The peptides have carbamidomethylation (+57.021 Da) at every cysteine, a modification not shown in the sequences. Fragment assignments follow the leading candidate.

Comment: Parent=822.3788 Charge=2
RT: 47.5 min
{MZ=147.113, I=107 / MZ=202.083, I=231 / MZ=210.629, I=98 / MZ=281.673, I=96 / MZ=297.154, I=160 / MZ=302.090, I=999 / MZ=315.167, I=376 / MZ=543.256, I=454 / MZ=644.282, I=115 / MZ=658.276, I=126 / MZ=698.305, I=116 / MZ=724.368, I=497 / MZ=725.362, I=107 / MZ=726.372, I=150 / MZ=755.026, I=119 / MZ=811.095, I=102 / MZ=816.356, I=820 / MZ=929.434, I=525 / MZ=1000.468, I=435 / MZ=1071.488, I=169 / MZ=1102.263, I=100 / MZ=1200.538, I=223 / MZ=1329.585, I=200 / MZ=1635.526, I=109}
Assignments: 147.113: y1; 202.083: b2; 297.154: b3-H2O; 315.167: b3; 543.256: y5; 644.282: b6; 658.276: y6; 698.305: b7-NH3; 816.356: y8; 929.434: y9; 1000.468: y10; 1071.488: y11; 1200.538: y12; 1329.585: y13
Ranked matches:
1. NSIEEAALGTN[Deamidated]SHGDK - 98%
Chemical formula: C66H106N20O29 | Neutral mass: 1642.743 Da | Order taken from the database: N1-S2, G9-T10, S12-D15

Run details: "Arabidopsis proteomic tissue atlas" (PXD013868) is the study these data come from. Taxon: Arabidopsis thaliana. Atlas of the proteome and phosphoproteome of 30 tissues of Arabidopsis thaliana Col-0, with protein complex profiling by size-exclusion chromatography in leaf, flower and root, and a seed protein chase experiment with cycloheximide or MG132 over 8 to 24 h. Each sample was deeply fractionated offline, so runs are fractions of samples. Digestion enzyme: trypsin. Instrument used: Q Exactive HF. Fragmentation used: HCD.